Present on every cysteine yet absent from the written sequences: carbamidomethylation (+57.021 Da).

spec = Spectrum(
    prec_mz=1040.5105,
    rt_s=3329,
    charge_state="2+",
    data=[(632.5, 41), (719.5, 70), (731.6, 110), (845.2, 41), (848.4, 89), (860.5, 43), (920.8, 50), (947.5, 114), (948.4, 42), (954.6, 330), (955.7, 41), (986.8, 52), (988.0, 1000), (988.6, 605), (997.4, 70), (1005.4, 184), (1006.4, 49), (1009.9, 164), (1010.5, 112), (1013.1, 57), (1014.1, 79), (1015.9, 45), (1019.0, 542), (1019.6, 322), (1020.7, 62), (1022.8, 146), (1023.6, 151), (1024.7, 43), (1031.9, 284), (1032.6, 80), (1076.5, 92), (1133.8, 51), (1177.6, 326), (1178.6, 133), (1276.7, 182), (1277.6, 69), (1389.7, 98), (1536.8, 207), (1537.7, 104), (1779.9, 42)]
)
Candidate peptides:
1) (carb)-EKGADFLVTEVENGGSLGSK: strong
Elemental formula: C88H142N24O34
Calculated monoisotopic mass: 2079.0120 Da
Mass error: -2.7 ppm
Matched intensity: 30%
Bonds covered: 10 of 19
Protein's organism: Mus musculus
Observed mass: 2079.006 Da
Order not shown by the fragments: G3-D5, N13-K20
Fragment annotation: y19++ 954.6; y12+ 1177.6; y15+ 1536.8; y13+ 1276.7; y12+ isotope 1178.6; y10+ 947.5; y15+ isotope 1537.7; y14+ 1389.7; y11+ 1076.5; y9+ 848.4; y8+ 719.5; y13+ isotope 1277.6; y18+ 1779.9; y10+ isotope 948.4

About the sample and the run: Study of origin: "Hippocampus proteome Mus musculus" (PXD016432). Sample from Mus musculus. Peptides were produced with trypsin as the protease. The mass spectrometer used was Orbitrap Fusion ETD, with CID as the fragmentation method. Fragments were measured at unit resolution, so match them within 0.5 m/z.